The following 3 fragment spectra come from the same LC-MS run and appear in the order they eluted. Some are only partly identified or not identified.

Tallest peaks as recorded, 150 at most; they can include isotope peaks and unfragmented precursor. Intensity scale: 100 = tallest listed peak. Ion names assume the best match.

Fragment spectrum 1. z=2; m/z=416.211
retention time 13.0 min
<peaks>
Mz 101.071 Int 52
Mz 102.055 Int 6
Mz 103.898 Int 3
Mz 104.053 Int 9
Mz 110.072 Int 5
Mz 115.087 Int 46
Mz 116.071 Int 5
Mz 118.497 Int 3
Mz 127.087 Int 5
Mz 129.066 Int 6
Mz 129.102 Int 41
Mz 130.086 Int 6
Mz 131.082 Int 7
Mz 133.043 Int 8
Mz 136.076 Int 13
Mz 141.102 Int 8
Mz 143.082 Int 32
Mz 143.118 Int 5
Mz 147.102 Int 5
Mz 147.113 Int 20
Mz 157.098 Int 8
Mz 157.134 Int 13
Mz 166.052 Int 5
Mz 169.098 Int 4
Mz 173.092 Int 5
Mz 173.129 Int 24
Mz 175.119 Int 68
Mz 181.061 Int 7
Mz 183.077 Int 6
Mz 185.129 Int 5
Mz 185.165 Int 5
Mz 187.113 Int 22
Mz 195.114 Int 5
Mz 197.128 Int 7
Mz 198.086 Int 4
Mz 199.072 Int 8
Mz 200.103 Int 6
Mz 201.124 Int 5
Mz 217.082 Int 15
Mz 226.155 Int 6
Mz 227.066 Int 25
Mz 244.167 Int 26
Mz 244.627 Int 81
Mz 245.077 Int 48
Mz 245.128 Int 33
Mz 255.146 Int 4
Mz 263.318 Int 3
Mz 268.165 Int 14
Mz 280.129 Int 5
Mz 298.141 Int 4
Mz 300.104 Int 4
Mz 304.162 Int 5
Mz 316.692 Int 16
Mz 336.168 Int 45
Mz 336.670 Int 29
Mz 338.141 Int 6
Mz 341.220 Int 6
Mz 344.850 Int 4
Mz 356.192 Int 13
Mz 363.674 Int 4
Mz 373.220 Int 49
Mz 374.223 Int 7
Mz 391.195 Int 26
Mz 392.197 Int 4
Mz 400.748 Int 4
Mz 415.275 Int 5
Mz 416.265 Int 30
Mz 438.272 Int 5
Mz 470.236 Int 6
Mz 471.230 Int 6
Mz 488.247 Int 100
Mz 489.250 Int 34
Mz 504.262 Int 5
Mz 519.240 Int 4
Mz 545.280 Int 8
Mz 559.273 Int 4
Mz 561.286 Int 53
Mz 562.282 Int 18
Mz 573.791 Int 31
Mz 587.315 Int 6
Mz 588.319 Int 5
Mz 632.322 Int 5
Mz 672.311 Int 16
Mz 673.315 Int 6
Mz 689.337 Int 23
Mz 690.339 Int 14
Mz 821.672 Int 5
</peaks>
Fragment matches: 175.119 = y1 | 373.220 = y3 | 504.262 = y4 | 561.286 = y5 | 689.337 = y6 | 143.082 = b2 | 356.192 = y3-NH3 | 672.311 = y6-NH3 | 336.168 = y6-H2O²⁺ | 115.087 = a2 | 101.071 = imm(Q) | 104.053 = imm(M) | 336.670 = y6-H2O²⁺ 13C | 374.223 = y3 13C | 673.315 = y6-NH3 13C | 690.339 = y6 13C
Peptide candidates:
1. AAQGMPTR | fairly confident, 85%
Molecular formula: C33H58N12O11S
Bonds covered: 5 of 7
Source protein: T-complex protein 1 subunit alpha (Os04g0551800, Q7FAT6)
Location: 224-231
Observed mass: 830.407 Da
Residues the ladder does not order: P6-T7

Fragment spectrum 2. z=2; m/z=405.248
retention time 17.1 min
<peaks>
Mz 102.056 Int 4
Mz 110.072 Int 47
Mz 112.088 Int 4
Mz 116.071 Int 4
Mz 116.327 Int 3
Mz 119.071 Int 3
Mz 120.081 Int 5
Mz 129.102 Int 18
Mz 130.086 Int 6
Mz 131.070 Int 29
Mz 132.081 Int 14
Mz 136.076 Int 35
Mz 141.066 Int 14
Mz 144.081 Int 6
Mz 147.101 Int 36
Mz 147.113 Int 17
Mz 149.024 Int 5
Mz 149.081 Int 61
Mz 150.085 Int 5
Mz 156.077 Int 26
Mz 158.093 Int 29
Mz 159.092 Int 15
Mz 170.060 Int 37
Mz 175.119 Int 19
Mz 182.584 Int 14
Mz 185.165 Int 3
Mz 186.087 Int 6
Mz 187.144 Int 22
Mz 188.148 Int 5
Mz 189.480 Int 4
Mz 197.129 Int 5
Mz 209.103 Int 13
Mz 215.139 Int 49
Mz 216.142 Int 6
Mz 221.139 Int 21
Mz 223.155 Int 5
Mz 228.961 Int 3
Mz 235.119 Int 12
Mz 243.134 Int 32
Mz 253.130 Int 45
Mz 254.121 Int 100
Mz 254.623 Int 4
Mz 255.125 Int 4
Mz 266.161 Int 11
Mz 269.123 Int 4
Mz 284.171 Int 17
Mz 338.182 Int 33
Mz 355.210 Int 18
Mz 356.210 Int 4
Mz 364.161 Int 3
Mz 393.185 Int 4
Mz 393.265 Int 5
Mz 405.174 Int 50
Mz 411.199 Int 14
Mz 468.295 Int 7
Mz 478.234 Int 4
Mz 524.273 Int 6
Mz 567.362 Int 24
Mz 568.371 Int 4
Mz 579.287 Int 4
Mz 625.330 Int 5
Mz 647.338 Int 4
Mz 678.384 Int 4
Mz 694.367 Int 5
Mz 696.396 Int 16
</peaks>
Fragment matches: 147.113 = y1 | 284.171 = y2 | 355.210 = y3 | 567.362 = y5 | 696.396 = y6 | 243.134 = b2 | 129.102 = y1-H2O | 130.086 = y1-NH3 | 266.161 = y2-H2O | 338.182 = y3-NH3 | 215.139 = a2 | 102.056 = imm(E) | 110.072 = imm(H) | 216.142 = a2 13C | 356.210 = y3 13C
Peptide candidates:
1. LELVAHK | leaning, 75%
Observed mass: 808.481 Da

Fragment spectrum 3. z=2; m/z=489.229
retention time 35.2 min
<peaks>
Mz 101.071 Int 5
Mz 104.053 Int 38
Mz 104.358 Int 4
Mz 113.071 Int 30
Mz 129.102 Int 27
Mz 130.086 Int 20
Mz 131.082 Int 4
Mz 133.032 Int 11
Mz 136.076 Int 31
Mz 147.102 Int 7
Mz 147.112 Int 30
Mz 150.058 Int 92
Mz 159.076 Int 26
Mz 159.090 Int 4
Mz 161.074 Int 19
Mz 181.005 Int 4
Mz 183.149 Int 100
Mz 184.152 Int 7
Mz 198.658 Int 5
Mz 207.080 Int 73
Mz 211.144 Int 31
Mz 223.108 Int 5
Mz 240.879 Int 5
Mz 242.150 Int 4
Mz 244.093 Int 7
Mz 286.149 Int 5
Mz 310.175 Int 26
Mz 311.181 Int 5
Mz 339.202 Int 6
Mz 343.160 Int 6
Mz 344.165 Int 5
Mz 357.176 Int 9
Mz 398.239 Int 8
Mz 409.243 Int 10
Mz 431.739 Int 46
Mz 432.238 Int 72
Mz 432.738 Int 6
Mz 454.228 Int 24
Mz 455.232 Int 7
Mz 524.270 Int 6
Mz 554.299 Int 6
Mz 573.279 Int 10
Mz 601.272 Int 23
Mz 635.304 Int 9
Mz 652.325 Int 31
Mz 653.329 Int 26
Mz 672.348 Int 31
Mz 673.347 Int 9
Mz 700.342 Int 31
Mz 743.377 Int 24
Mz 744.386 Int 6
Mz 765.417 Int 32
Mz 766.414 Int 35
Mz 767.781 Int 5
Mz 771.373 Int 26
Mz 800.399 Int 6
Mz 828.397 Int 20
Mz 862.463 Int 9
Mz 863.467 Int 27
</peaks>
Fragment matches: none made
Peptide candidates: none found
Observed mass: 976.443 Da

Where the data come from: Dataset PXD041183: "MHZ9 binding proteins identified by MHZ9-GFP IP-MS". Material from Oryza sativa was analysed. Sample conditions: material: etiolated seedlings; treatment: ethylene; dose: 10 μL/L; time: 8 h ethylene, 2-day-old seedlings; extract: GFP-Trap immunoprecipitation. Digestion of the proteins employed trypsin. The instrument was Q Exactive.